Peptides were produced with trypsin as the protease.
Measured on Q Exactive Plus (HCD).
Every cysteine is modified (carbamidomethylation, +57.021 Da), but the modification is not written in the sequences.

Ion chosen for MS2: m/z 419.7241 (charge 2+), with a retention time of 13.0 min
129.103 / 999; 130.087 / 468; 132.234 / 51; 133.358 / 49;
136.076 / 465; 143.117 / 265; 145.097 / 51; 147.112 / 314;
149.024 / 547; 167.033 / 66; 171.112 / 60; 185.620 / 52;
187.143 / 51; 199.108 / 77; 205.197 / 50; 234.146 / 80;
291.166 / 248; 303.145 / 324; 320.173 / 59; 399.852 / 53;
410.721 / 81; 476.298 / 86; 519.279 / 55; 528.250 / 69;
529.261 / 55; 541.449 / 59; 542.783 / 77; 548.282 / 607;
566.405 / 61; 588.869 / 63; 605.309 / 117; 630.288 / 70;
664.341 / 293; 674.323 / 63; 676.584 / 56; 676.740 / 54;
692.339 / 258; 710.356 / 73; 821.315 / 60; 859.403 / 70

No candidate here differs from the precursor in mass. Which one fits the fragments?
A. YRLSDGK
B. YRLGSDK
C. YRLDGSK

C, which is YRLDGSK.

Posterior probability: 98%
Matched peaks:
147.112	y1 +K
234.146	y2 +S
291.166	y3 +G
519.279	y5 +LD
320.173	b2 +YR
548.282	b4 +LD
605.309	b5 +G
692.339	b6 +S
129.103	y1-H2O
130.087	y1-NH3
303.145	b2-NH3
674.323	b6-H2O
664.341	a6
410.721	precursor-H2O²⁺
136.076	Y immonium